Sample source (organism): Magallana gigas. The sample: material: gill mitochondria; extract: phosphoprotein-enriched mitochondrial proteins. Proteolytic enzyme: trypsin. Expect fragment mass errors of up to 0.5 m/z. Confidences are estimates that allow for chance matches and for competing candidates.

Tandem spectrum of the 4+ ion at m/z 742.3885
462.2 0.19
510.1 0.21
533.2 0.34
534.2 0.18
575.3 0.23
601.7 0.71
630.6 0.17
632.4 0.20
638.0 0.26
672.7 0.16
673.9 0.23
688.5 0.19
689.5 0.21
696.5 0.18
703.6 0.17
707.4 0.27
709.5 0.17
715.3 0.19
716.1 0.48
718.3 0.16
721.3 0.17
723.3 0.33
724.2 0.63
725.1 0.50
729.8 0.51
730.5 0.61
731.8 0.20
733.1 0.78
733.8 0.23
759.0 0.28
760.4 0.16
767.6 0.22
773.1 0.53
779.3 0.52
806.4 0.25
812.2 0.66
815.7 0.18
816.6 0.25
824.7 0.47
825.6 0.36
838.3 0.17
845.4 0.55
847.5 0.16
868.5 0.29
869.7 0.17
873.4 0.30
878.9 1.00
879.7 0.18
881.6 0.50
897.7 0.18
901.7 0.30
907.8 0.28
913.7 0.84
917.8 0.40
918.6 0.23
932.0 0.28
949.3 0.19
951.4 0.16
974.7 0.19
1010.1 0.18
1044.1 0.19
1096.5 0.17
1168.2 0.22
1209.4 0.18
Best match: VENADKPGHAIVDVAQKENATFVVTGTR
Certainty: very strong, 99%
Alternatives: n/a
Molecular formula: C128H208N38O43
Calculated mass: 2965.5257 Da
Error: -0.3 ppm
Bond coverage: 13 of 27
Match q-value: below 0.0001
Neutral mass: 2965.525 Da
Order taken from the database: V1-E2, N3-H9, D13-V14, Q16-N19, T25-R28
Annotated peaks: 533.2 = y5; 632.4 = y6; 673.9 = b13^2 or y19^3; 723.3 = b14^2; 759.0 = b15^2; 779.3 = y7; 812.2 = b23^3; 845.4 = b24^3; 868.5 = y16^2; 913.7 = y26^3; 917.8 = y17^2; 951.4 = y9; 974.7 = y18^2; 1010.1 = y19^2; 1044.1 = b20^2; 1168.2 = b22^2